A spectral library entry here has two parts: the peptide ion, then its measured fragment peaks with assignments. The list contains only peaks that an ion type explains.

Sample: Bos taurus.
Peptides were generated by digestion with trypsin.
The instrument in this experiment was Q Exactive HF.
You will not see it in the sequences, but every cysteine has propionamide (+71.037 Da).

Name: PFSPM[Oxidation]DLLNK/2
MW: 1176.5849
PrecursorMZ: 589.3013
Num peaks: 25
84.081 19 Imm-K-NH3
86.097 100 Imm-L/I
87.056 10 Imm-N
120.081 42 Imm-F
129.102 48 y1-H2O
130.086 9 y1-NH3
147.113 20 y1
217.133 82 a2
235.107 9 FS internal
244.129 6 y2-NH3
245.129 51 b2
261.156 17 y2
332.161 31 b3
374.240 7 y3
423.720 9 y7++
458.234 10 y8-H2O++
487.319 15 y4
602.354 6 y5
691.276 8 b6
782.437 18 y7-CH4SO
846.433 20 y7
869.475 24 y8-CH4SO
917.435 7 b8
933.479 25 y8
1080.534 5 y9
Est. probability: 98%

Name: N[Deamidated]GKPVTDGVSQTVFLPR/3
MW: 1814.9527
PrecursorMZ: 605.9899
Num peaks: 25
175.119 24 y1
255.145 15 y2-NH3
272.171 27 y2
283.139 15 b3-H2O
298.176 5 PVT internal
301.151 8 b3
385.252 19 y3
385.689 13 b8++
413.203 6 PVTD internal
497.271 11 b5
532.324 100 y4
584.289 11 b12-H2O++
598.324 6 b6
631.392 46 y5
713.345 7 b7
732.438 56 y6
749.904 6 y14-NH3++
770.367 48 b8
841.446 6 a9
860.495 17 y7
869.439 21 b9
929.514 10 y8-H2O
930.519 12 y8-H2O iso1
947.527 31 y8
1167.565 8 b12-H2O
Est. probability: 95%